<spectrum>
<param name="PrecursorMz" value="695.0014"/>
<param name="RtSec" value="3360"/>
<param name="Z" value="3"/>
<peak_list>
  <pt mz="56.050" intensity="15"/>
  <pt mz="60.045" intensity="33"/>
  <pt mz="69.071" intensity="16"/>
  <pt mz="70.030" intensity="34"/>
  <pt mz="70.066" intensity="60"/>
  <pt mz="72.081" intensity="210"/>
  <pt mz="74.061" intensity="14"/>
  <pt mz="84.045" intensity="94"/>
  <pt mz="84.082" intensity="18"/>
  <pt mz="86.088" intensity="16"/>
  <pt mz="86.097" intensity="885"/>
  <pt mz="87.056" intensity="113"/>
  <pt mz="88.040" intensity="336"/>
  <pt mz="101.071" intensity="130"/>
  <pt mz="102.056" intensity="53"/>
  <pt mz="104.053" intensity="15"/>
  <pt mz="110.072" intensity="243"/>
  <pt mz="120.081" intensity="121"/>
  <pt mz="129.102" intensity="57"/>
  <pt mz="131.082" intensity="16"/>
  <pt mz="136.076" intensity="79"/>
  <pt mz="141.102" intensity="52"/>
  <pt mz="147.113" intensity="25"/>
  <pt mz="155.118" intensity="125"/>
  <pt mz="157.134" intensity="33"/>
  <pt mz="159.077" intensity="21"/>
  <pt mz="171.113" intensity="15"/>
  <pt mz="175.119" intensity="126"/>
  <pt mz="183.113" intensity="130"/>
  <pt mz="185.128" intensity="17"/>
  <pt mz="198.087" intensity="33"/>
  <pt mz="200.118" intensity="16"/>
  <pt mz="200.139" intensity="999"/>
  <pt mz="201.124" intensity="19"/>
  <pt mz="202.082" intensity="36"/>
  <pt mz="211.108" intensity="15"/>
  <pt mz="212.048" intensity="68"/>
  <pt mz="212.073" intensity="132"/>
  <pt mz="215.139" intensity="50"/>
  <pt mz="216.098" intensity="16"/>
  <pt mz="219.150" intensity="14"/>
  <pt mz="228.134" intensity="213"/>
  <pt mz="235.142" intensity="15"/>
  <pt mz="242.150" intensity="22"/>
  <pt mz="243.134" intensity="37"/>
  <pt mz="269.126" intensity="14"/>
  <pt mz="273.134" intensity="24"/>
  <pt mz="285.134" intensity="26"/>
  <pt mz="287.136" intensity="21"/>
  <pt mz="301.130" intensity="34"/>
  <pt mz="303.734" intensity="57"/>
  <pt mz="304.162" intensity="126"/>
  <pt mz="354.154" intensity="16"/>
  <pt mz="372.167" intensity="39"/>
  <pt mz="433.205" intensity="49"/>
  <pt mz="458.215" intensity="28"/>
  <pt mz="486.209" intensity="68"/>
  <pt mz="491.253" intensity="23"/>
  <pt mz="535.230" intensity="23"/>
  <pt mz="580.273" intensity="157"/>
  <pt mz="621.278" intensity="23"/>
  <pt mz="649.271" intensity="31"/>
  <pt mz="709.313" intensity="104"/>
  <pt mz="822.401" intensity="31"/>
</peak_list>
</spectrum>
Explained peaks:
- 60.05: imm. S
- 72.08: imm. V
- 84.05: imm. E-H2O
- 86.10: imm. L/I
- 87.06: a1
- 101.07: imm. Q
- 102.06: imm. E
- 110.07: imm. H
- 120.08: imm. F
- 131.08: internal SA-CO
- 136.08: imm. Y
- 157.13: internal AL-CO
- 159.08: internal SA
- 175.12: y1
- 185.13: internal AL
- 198.09: internal QS-H2O
- 200.14: a2
- 202.08: internal NS
- 211.11: b2-NH3
- 215.14: internal LE-CO
- 216.10: internal QS
- 228.13: b2
- 243.13: internal LE
- 273.13: internal HY-CO
- 285.13: internal FH
- 287.14: y2-NH3
- 301.13: internal HY
- 304.16: y2
- 354.15: internal SFH-H2O
- 372.17: internal SFH
- 433.21: y3
- 486.21: internal NSFH
- 535.23: internal SFHY
- 580.27: y4
- 709.31: y5
- 822.40: y6
Sequence: NINSFHYVQSALEFEER
P(correct): 90%
Modifications: none | Molecular formula: C93H135N25O30 | Calculated mass: 2081.9807 Da | Intensity explained: 76% | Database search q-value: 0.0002 | Protein match: Aspartyl/glutamyl-tRNA(Asn/Gln) amidotransferase subunit B (gatB, A0ABN9YS00) | Protein's organism: Fructobacillus tropaeoli | Measured neutral mass: 2081.982 Da

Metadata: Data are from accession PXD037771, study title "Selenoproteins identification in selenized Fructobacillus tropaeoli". organism=Fructobacillus tropaeoli. Conditions of this sample: strain: CRL 2034; material: cell-free extract; medium: MRSf; time: 24 h growth; extract: size-exclusion chromatography selenium peak fraction, trypsin digest. Protease for the digest: trypsin. Spectra were acquired by HCD fragmentation; the instrument was Q Exactive HF.